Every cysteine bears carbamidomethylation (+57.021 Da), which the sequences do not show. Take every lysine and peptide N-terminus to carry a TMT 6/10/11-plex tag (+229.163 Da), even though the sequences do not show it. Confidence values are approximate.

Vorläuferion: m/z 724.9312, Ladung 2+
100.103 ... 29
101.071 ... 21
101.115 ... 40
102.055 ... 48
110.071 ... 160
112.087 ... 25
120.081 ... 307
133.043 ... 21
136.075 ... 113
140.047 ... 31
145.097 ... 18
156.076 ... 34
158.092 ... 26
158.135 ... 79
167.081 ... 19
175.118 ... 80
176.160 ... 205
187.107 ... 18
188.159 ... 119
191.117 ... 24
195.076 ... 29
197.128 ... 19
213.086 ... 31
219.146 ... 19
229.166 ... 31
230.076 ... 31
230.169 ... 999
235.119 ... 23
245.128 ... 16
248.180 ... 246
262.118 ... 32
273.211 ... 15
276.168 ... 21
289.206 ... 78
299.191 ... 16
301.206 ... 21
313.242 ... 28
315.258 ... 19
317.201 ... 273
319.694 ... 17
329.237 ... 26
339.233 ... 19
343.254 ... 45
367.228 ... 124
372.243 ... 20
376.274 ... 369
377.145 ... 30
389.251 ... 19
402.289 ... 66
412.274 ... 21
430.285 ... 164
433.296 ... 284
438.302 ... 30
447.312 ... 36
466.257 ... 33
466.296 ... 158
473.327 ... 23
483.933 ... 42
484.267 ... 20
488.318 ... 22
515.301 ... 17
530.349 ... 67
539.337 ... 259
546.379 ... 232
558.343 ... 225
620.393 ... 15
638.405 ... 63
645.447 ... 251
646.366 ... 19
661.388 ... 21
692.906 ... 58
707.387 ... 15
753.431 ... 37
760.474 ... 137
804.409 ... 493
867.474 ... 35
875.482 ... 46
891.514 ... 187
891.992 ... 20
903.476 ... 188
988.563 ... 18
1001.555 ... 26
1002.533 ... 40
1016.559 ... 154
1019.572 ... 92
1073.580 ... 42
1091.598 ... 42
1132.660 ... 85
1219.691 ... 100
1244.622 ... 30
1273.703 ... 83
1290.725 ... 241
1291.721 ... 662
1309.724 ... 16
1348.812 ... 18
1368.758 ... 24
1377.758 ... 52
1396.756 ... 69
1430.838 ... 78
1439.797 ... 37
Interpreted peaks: imm Q = 101.071 | intact tag = 230.169 | a1+ = 289.206 | b1+ = 317.201 | y1+ = 376.274 | a2+ = 402.289 | b2-H2O+ = 412.274 | b2+ = 430.285 | y2+ = 433.296 | a3+ = 530.349 | y3+ = 546.379 | b3+ = 558.343 | y4+ = 645.447 | y5+ = 760.474 | b5+ = 804.409 | a6+ = 875.482 | y6+ = 891.514 | b6+ = 903.476 | a7+ = 988.563 | y7-H2O+ = 1001.555 | b7+ = 1016.559 | y7+ = 1019.572 | b8+ = 1073.580 | y8+ = 1132.660
Putative IDs: {"SLQMDVLGK": "confident, 99%"}
Theoretical neutral mass: 1447.8474 Da
Error: +0.3 ppm
Share of listed intensity explained: 49%

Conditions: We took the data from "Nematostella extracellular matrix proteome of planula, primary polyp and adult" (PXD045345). Taxon: Nematostella vectensis. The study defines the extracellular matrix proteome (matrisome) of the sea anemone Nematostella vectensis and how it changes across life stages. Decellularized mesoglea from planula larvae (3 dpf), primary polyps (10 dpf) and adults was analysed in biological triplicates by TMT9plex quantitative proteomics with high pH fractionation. Conditions of this sample: material: decellularized mesoglea (extracellular matrix). Proteolysis: trypsin. The data come from Q Exactive.